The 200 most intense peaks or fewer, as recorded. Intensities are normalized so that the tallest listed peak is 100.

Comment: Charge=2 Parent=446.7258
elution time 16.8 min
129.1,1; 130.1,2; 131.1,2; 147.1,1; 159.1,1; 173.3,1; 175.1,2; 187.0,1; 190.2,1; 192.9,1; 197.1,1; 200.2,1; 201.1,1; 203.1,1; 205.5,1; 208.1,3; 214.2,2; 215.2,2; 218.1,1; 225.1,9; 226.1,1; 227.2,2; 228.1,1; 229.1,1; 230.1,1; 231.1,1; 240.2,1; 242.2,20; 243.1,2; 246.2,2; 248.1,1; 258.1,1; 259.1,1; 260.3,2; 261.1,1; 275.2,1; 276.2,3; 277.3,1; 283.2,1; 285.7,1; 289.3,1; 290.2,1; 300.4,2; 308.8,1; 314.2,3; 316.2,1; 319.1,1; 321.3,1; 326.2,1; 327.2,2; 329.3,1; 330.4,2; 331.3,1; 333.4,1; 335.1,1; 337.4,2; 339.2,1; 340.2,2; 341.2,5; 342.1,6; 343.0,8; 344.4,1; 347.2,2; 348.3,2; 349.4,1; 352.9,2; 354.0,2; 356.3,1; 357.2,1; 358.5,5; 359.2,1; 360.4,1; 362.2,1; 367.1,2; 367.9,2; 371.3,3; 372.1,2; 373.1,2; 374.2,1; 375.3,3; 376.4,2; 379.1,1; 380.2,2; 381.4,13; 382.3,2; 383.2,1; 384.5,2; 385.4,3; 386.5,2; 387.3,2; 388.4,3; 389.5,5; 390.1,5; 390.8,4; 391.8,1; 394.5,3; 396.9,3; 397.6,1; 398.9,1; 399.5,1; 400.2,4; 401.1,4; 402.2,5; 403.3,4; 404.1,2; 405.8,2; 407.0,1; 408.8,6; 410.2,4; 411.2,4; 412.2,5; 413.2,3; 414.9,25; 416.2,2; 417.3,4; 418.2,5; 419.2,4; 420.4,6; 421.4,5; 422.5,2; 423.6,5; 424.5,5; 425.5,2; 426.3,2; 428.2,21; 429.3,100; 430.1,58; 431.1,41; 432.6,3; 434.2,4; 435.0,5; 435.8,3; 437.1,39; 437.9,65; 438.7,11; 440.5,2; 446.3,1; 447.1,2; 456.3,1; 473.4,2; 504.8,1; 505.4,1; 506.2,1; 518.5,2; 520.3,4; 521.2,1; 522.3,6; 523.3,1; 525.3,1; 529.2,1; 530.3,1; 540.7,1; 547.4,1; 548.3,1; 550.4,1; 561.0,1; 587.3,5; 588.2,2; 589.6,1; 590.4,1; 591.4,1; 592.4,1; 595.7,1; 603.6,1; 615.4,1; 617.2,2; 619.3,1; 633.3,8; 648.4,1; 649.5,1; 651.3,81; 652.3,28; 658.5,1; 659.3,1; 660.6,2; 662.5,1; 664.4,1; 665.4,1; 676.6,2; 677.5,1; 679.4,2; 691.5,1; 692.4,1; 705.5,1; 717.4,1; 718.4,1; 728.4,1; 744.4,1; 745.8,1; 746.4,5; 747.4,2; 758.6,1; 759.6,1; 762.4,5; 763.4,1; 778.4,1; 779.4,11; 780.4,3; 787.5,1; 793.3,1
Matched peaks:
* 225.1 = b2-NH3+
* 242.2 = b2+
* 276.2 = y2+
* 371.3 = b3+
* 375.3 = y3+
* 381.4 = y6-H2O++
* 437.9 = precursor-H2O++
* 522.3 = y4+
* 523.3 = y4+ 13C
* 633.3 = y5-H2O+
* 651.3 = y5+
* 652.3 = y5+ 13C
* 746.4 = b6+
* 747.4 = b6+ 13C
* 779.4 = y6+
* 780.4 = y6+ 13C
Best hit: LQEM[Oxidation]VEK (high)
Mass error: -0.1 ppm
From protein: Trigger factor (tig, Q180E9)
Species: Clostridioides difficile
Stretches of unproven order: none

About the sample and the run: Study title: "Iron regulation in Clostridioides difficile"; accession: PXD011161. The sample derives from Clostridioides difficile 050-P50-2011. The sample: material: cells (cytoplasmic proteome); genotype: wild type; treatment: low iron; dose: 0.2 µM iron; time: exponential growth phase; medium: Clostridium difficile minimal medium (CDMM). Enzyme: trypsin. MS2 spectra: CID, acquired on LTQ Orbitrap Elite. MS2 resolution: low (0.5 m/z tolerance).